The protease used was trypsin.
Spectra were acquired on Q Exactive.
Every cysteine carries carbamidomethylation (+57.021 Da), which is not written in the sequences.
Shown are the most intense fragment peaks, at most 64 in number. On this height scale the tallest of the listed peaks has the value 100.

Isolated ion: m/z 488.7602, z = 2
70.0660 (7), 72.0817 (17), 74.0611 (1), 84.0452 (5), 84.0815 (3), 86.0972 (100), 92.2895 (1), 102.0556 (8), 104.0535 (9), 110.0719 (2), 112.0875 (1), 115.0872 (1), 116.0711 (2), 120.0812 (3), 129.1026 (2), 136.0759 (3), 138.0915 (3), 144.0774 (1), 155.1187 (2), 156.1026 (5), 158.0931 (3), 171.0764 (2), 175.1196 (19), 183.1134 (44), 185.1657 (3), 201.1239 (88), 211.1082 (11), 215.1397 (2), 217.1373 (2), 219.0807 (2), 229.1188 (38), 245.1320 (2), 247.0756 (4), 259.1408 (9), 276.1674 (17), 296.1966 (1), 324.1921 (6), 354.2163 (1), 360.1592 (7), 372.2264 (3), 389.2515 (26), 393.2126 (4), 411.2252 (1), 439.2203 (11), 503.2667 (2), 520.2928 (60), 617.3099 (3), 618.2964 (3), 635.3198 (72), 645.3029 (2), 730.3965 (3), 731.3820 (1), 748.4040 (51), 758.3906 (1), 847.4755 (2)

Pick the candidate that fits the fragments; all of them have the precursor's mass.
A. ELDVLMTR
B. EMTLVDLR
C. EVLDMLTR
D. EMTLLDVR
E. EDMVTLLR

C, that is, EVLDMLTR. Matches among the b and y ions: 4 for A, 2 for B, 8 for C, 2 for D and 2 for E.

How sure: 99%
Ion assignments: 72.0817 (immonium V), 74.0611 (immonium T), 84.0452 (immonium E-18), 86.0972 (immonium L/I), 102.0556 (a1), 104.0535 (immonium M), 112.0875 (immonium R-17), 158.0931 (y1-17), 175.1196 (y1), 201.1239 (a2), 211.1082 (b2-18), 215.1397 (internal LT), 217.1373 (internal ML-28), 219.0807 (internal DM-28), 229.1188 (b2), 245.1320 (internal ML), 247.0756 (internal DM), 259.1408 (y2-17), 276.1674 (y2), 324.1921 (b3-18), 360.1592 (internal LDM), 372.2264 (y3-17), 389.2515 (y3), 439.2203 (b4-18), 503.2667 (y4-17), 520.2928 (y4), 617.3099 (y5-18), 618.2964 (y5-17), 635.3198 (y5), 730.3965 (y6-18), 731.3820 (y6-17), 748.4040 (y6), 847.4755 (y7)